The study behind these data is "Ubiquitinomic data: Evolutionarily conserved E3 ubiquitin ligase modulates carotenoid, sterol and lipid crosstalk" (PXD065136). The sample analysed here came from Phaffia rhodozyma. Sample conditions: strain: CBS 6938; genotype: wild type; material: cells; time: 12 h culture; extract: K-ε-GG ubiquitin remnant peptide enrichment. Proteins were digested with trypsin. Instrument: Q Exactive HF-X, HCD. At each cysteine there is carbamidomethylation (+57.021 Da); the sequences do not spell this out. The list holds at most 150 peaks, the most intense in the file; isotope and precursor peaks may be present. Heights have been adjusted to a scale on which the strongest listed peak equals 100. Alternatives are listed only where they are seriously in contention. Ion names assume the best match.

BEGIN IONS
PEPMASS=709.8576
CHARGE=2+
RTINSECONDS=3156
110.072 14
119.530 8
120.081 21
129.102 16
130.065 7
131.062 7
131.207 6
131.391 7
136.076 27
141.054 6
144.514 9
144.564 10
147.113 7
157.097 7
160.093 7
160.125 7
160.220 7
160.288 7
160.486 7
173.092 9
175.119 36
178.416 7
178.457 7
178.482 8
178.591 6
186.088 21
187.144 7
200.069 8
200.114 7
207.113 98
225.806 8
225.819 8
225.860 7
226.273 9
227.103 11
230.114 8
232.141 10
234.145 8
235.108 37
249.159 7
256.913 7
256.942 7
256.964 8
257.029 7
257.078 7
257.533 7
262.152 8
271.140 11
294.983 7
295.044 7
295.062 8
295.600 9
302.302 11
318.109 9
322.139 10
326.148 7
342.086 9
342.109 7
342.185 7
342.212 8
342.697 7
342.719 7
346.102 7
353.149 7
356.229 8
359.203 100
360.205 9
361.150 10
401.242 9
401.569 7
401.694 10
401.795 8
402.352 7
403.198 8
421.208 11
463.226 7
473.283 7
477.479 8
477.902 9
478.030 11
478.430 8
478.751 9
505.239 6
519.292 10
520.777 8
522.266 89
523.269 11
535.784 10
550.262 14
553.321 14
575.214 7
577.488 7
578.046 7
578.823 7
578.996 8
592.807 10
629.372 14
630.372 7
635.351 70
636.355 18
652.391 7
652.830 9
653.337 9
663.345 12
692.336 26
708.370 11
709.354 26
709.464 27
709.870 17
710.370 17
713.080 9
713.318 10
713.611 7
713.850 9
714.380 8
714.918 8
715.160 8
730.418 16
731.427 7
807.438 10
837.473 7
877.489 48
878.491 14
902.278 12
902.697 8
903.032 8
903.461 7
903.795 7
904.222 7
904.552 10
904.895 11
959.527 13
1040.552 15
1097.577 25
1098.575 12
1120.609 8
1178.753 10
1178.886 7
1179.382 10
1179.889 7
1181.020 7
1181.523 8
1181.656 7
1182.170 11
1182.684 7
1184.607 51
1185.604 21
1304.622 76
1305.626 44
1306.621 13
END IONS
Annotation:
| m/z | ion |
|---|---|
| 120.081 | imm F |
| 136.076 | imm Y |
| 175.119 | y1 |
| 207.113 | a2 |
| 235.108 | b2 |
| 262.152 | y2 |
| 322.139 | b3 |
| 356.229 | internal-K(gg)I |
| 359.203 | y3 |
| 360.205 | y3 isotope |
| 361.150 | b4-H2O |
| 505.239 | y4-NH3 |
| 519.292 | internal-YK(gg)I |
| 520.777 | y7++ |
| 522.266 | y4 |
| 523.269 | y4 isotope |
| 550.262 | internal-SGYK(gg) |
| 592.807 | y9++ |
| 635.351 | y5 |
| 636.355 | y5 isotope |
| 877.489 | y6 |
| 878.491 | y6 isotope |
| 1040.552 | y7 |
| 1097.577 | y8 |
| 1098.575 | y8 isotope |
| 1184.607 | y9 |
| 1185.604 | y9 isotope |
Shortlist:
#1 SFSGYK(gg)IYPSR | very high, 99%
Mods: a diglycine remnant of ubiquitin on K6
Formula: C65H95N17O19
Theoretical neutral mass: 1417.6990 Da
Error: +1.2 ppm
Intensity explained: 39%
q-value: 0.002
Protein match: Ribosome biogenesis protein RLP24 (A0A0F7SGX5)
Position in protein: 7-17
Precursor neutral mass: 1417.701 Da
Order not shown by the fragments: S1-F2